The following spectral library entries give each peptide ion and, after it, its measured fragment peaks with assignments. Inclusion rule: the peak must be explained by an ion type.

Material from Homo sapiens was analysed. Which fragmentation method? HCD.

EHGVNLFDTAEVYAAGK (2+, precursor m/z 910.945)
110.072,10.4% immonium H
120.081,7.2% immonium F
129.102,24.9% y1-H2O+
130.087,10.5% y1-NH3+
136.076,31.1% immonium Y
147.113,16.1% y1+
186.124,6.2% y2-H2O+
204.134,44.7% y2+
229.118,5.6% int EV
249.099,57.8% b2-H2O+
267.108,100.0% b2+
275.171,37.4% y3+
306.119,25.8% b3-H2O+
324.131,60.5% b3+
346.208,47.5% y4+
395.205,8.2% a4+
405.187,14.5% b4-H2O+
423.198,46.2% b4+
509.271,34.8% y5+
519.229,50.6% b5-H2O+
520.217,12.0% b5-NH3+
607.274,9.5% b11++
608.342,16.7% y6+
632.313,29.6% b6-H2O+
650.325,15.8% b6+
737.383,11.2% y7+
808.421,13.7% y8+
846.422,16.2% y16++
901.937,88.4% prec-H2O++
1024.502,25.8% y10+
1171.558,48.8% y11+
1213.553,13.9% b11+
1284.639,35.0% y12+
1398.684,55.1% y13+
1528.701,14.1% b14-H2O+
1554.780,64.1% y15+
Conf.: near certain